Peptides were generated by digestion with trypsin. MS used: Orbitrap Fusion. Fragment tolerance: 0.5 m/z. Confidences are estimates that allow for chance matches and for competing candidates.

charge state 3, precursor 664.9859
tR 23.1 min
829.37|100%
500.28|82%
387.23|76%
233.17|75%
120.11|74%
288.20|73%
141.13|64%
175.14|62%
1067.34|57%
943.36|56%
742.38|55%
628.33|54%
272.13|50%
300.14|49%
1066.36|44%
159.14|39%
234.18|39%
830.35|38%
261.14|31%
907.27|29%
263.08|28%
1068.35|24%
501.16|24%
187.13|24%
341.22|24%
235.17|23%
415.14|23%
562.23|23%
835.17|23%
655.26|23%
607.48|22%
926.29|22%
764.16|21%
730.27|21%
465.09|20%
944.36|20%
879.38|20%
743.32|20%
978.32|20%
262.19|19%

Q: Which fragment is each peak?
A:
* 159.14 = Imm-W
* 175.14 = y1+
* 272.13 = a2+
* 288.20 = y2+
* 300.14 = b2+
* 387.23 = y3+
* 415.14 = b3+
* 500.28 = y4+
* 501.16 = y4+ 13C
* 562.23 = b4+
* 628.33 = y5+
* 742.38 = y6+
* 743.32 = y6+ 13C
* 764.16 = b6+
* 829.37 = y7+
* 830.35 = y7+ 13C
* 835.17 = b7+
* 943.36 = y8+
* 944.36 = y8+ 13C

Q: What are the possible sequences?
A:
- IWDM(ox)SDANTNSNQLVLR [very high, 99%]

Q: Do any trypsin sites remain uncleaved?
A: There are none.